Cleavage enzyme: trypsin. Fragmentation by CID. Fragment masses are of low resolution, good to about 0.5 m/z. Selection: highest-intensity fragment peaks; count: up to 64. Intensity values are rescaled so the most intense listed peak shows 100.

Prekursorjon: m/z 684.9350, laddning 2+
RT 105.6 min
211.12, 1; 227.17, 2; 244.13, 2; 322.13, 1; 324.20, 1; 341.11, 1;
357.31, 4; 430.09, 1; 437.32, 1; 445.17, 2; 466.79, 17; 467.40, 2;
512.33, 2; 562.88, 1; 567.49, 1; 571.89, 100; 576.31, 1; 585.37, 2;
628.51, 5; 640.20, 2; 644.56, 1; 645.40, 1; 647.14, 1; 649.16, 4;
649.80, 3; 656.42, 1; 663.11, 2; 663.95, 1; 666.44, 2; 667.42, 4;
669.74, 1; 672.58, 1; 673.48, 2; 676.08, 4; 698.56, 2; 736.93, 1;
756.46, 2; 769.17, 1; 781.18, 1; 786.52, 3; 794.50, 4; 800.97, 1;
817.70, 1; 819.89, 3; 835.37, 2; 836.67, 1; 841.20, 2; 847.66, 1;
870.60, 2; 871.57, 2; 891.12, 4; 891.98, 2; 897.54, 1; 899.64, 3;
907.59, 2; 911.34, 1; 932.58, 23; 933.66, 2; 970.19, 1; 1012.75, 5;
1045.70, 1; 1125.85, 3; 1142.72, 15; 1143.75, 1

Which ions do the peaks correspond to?
y2 at 244.13, y3 at 357.31, y8++ at 466.79, y10++ at 571.89, y5 at 585.37, y11++ at 628.51, precursor-H2O++ at 676.08, y8 at 932.58, y8 M+1 at 933.66, b9 at 1012.75, b10 at 1125.85, y10 at 1142.72, y10 M+1 at 1143.75

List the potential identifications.
ILPLPHIIDIPK
ID confidence: confident